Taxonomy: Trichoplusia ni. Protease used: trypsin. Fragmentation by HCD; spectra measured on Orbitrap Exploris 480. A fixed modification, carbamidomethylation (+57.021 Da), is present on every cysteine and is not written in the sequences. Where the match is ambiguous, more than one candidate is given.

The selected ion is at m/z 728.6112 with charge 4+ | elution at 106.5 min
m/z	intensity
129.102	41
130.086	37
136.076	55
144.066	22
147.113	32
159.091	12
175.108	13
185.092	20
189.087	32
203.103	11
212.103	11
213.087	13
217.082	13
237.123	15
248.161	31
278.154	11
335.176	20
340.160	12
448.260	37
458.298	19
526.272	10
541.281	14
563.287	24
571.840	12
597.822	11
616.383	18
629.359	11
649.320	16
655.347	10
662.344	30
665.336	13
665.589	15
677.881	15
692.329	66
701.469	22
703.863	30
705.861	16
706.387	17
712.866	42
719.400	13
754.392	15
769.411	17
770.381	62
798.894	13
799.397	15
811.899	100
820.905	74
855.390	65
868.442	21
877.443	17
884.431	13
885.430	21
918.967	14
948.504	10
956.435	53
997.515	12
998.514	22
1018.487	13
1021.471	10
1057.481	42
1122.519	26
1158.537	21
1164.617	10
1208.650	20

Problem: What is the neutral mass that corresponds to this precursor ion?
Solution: M = (m/z − 1.00728) × 4 = 2910.416 Da.

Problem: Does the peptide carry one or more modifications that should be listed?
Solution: No modification to report.

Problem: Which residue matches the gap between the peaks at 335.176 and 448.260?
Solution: Here the gap is 113.084, a match for leucine or isoleucine (L/I) with its residue mass of 113.084.

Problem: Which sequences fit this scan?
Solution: DTPNQLSHRTFIETITTTYEDLGMK - 99%

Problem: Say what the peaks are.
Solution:
- 129.102: y1-H2O
- 130.086: y1-NH3
- 136.076: imm(Y)
- 147.113: y1
- 175.108: int. TT-CO
- 185.092: int. TT-H2O
- 189.087: a2
- 203.103: int. TT
- 212.103: int. PN
- 217.082: b2
- 278.154: y2
- 335.176: y3
- 340.160: int. PNQ
- 448.260: y4
- 563.287: y5
- 649.320: b11++
- 692.329: y6
- 705.861: b12++
- 770.381: b13++
- 798.894: y14-H2O++
- 799.397: y14-H2O++ 13C
- 811.899: b14-H2O++
- 820.905: b14++
- 855.390: y7
- 868.442: b15-H2O++
- 877.443: b15++
- 918.967: b16-H2O++
- 956.435: y8
- 1057.481: y9
- 1158.537: y10

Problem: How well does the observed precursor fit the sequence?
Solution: Against the calculated m/z of 728.6090, the error is +3.0 ppm.